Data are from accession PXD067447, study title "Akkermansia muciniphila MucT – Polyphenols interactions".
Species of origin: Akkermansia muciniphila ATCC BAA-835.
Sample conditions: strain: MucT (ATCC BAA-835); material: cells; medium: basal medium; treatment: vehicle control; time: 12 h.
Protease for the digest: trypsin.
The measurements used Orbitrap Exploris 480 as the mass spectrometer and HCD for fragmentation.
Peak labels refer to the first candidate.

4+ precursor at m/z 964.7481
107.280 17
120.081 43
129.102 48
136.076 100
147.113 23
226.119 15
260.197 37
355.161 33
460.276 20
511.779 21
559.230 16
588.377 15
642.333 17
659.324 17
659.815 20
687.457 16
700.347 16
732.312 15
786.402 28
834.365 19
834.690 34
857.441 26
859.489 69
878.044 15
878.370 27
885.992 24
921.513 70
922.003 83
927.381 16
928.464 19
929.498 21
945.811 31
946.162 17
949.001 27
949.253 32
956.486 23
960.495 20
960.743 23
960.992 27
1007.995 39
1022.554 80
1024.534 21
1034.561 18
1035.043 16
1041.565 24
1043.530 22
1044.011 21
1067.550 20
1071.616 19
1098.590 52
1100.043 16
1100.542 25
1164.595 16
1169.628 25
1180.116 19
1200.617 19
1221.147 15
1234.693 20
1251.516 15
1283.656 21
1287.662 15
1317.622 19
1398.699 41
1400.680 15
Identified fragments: 147.11 = y1 +K, 260.20 = y2 +I, 460.28 = y4 +AE, 588.38 = y5 +K, 859.49 = y8 +GDV, 1022.55 = y9 +Y, 511.78 = y9++, 1169.63 = y10 +F, 1283.66 = y11 +N, 642.33 = y11++, 1398.70 = y12 +D, 1008.00 = y17++, 1043.53 = y18++ +A, 1100.04 = y19++ +L, 559.23 = b6, 786.40 = b8 +KV, 857.44 = b9 +A, 928.46 = b10 +A, 1041.57 = b11 +L, 1317.62 = b13 +M[Oxidation]E, 659.32 = b13++, 885.99 = b17++, 921.51 = b18++ +A, 1098.59 = b21++ +PQE, 1180.12 = b22++ +Y, 129.10 = y1-H2O, 226.12 = b3-H2O, 1024.53 = b11-NH3, 700.35 = b14-NH3++, 1221.15 = b23-NH3++, 960.50 = prec-NH3++++, 355.16 = PQE internal, 120.08 = imm F, 136.08 = imm Y, 960.74 = prec-NH3++++ iso1, 960.99 = prec-NH3++++ iso2, 1100.54 = y19++ iso1
Shortlist:
1. AATDEAKVAALM[Oxidation]EVLKLAPQEYVDNFYGDVKAEIK (confidence 0.99)
Modified residues: oxidation on M12
Elemental formula: C173H275N41O56S
Precursor mass error: -0.5 ppm
Cleavages seen: 20 of 34
Protein match: Thioredoxin domain (Amuc_0147, B2ULU7)
Species: Akkermansia muciniphila
Residues whose order the peaks leave open: A1-A6, K7-V8, M12-E13, V14-K16, P19-E21, G28-V30, A32-E33